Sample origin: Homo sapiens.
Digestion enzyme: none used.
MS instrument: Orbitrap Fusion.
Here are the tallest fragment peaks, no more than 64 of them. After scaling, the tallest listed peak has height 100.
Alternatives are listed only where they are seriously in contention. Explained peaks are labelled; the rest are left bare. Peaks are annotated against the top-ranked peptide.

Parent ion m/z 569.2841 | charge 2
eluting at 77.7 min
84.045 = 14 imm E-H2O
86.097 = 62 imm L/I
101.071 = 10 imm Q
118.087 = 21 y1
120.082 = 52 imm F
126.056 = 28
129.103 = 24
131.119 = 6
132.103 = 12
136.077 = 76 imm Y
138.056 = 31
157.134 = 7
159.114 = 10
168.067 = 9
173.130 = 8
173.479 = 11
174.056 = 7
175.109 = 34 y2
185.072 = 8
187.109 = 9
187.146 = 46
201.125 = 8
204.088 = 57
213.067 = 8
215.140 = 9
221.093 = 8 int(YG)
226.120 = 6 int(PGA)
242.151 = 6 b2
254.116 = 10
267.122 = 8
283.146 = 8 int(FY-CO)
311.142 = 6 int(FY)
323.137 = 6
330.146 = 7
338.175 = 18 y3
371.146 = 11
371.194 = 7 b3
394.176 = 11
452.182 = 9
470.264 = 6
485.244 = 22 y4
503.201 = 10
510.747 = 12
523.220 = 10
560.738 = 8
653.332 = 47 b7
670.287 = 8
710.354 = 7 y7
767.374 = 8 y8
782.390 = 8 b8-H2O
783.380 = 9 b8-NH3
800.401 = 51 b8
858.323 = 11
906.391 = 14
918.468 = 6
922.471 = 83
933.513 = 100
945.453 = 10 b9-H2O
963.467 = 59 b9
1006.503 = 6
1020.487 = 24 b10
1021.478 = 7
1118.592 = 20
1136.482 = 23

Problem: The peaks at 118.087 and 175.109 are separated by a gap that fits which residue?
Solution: The distance between the peaks is 57.022, which fits the residue mass of glycine (G), 57.021.

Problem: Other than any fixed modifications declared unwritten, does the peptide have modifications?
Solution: No modification to report.

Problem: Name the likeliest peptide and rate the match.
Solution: IQEGPGAFYGV
Estimated probability: 0.99